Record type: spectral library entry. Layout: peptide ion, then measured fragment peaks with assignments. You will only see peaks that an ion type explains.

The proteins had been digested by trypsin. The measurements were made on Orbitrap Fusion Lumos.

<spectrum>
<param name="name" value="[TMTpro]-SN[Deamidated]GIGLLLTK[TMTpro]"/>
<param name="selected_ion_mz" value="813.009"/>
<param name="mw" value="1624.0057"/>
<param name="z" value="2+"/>
<mz>305.214 392.247 451.319 507.273 552.368 649.385 677.376 734.397 778.534 804.005 847.483 948.640 960.570 1073.646 1118.743 1233.767</mz>
<i>253 242 999 669 272 124 100 97 194 134 188 134 238 99 458 99</i>
<ion>"intact tag" "b1" "y1" "b2" "y2" "a4" "b4" "b5" "y4" "precursor-18^2" "b6" "y6" "b7" "b8" "y8" "y9"</ion>
</spectrum>
Estimated confidence: 0.99